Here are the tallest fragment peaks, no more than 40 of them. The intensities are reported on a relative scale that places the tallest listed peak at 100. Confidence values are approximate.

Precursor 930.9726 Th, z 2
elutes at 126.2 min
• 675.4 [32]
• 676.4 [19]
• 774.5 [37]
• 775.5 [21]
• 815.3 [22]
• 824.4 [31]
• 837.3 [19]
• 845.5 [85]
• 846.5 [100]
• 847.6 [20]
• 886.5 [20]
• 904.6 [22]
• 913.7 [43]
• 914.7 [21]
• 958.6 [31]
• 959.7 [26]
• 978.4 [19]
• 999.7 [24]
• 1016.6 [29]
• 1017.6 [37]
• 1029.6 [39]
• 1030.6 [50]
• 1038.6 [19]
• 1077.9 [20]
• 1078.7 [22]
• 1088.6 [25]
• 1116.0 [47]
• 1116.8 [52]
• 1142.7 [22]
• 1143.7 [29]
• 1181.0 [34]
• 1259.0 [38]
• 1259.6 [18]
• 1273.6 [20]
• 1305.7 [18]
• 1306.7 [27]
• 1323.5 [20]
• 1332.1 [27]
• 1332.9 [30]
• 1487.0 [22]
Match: M(+15.99)NSQELLAIAVDAIDNK
Probability: 0.90
Error: +0.4 ppm | Share of listed intensity explained: 29% | Bond coverage: 6 of 16 | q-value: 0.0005 | Protein: Ribosomal silencing factor RsfS (rsfS, A0A0H3K8T6) | Residues the ladder does not order: M1-L6, D12-K17
Assignments: 675.4 -> y6, 676.4 -> y6 iso1, 774.5 -> y7, 775.5 -> y7 iso1, 815.3 -> b7-17, 845.5 -> y8, 886.5 -> b8-17, 958.6 -> y9, 1016.6 -> b9, 1029.6 -> y10, 1142.7 -> y11

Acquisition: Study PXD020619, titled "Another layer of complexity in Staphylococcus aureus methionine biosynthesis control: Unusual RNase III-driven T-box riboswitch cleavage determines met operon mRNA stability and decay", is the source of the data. Species sampled: Staphylococcus aureus subsp. aureus str. Newman. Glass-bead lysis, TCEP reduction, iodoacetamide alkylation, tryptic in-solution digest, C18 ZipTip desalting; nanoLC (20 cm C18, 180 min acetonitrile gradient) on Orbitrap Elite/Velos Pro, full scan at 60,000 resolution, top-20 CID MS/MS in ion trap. Cleavage enzyme: trypsin. Fragmentation used: CID. Low-resolution MS/MS; allow 0.5 m/z on fragment masses.